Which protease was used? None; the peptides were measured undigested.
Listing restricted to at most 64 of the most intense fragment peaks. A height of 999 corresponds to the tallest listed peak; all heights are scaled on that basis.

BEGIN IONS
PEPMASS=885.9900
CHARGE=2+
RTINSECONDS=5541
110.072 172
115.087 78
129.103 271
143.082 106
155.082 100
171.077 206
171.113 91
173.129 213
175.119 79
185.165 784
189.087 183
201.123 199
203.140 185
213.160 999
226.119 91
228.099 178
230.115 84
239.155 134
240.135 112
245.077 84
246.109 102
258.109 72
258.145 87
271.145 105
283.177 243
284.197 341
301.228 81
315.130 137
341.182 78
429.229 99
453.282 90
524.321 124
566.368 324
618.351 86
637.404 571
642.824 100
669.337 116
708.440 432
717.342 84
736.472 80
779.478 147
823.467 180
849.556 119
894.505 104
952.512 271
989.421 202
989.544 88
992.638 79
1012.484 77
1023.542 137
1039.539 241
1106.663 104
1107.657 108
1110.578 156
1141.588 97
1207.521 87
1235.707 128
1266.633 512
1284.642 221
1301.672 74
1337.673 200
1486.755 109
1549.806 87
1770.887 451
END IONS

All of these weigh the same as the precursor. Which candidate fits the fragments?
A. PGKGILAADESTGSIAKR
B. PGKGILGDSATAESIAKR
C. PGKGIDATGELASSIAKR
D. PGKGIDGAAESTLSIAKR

Option: A; peptide: PGKGILAADESTGSIAKR. Number of matched b and y ions: 12 for A, 7 for B, 8 for C and 6 for D.

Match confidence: very strong, 99%
Ions assigned: 155.082 -> b2; 175.119 -> y1; 228.099 -> internal STG-H2O; 240.135 -> internal GSI-H2O; 246.109 -> internal STG; 258.109 -> internal AAD; 258.145 -> internal GSI; 283.177 -> b3; 284.197 -> internal GIL; 453.282 -> b5; 566.368 -> b6; 637.404 -> b7; 642.824 -> b14^2; 708.440 -> b8; 823.467 -> b9; 952.512 -> b10; 1039.539 -> b11; 1266.633 -> b14-H2O; 1284.642 -> b14; 1301.672 -> y13-NH3